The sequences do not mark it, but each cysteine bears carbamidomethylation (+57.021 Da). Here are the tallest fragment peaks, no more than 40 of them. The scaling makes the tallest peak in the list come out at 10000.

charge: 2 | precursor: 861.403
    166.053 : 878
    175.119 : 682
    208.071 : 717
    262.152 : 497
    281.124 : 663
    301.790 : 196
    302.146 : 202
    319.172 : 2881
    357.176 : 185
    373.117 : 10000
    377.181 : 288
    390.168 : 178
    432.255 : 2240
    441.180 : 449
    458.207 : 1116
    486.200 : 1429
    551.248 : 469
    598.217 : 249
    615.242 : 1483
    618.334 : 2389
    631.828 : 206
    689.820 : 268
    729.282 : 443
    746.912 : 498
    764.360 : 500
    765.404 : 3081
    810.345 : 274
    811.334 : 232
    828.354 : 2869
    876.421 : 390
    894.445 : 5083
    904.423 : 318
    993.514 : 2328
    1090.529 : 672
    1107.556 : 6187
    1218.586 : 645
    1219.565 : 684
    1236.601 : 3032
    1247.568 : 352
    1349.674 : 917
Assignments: 175.119 -> y1 +R | 262.152 -> y2 +S | 319.172 -> y3 +G | 432.255 -> y4 +L | 618.334 -> y5 +W | 765.404 -> y6 +F | 894.445 -> y7 +E | 993.514 -> y8 +V | 1107.556 -> y9 +N | 1236.601 -> y10 +E | 1349.674 -> y11 +L | 373.117 -> b3 +(-17.03)-QNM(+15.99) | 486.200 -> b4 +L | 615.242 -> b5 +E | 729.282 -> b6 +N | 828.354 -> b7 +V | 302.146 -> y3-NH3 | 1090.529 -> y9-NH3 | 1218.586 -> y10-H2O | 1219.565 -> y10-NH3 | 208.071 -> b2-H2O | 551.248 -> b5-CH4SO | 598.217 -> b5-NH3 | 764.360 -> b7-CH4SO | 810.345 -> b7-H2O | 811.334 -> b7-NH3 | 458.207 -> a4 | 357.176 -> internal LEN | 390.168 -> internal M(+15.99)LE
Proposed peptide: (-17.03)-QNM(+15.99)LENVEFWLGSR
Est. probability: 99%
PTMs: cyclisation to pyroglutamate on the N-terminus and oxidation on M3
Explained intensity: 92%
Cleavages seen: 11 of 13
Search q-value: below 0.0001
Source protein: Nucleoporin NUP188 (SMACR_02230, A0A8S8ZMT2)
Position in protein: 1791-1804
Taxon: Sordaria macrospora
Residues whose order the peaks leave open: Q1-M3

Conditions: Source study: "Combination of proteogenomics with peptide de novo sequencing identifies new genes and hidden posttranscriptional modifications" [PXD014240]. The specimen is from Sordaria macrospora. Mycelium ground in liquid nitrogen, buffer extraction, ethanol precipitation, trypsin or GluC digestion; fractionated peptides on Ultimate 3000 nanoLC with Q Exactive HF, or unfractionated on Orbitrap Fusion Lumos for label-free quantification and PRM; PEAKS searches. Conditions of this sample: strain: R19027 (wild type); genotype: wild type; genome: PRJNA391581; material: mycelium; time: 7 days; medium: BMM liquid medium; method: trypsin digestion, pH 8. Digested with trypsin.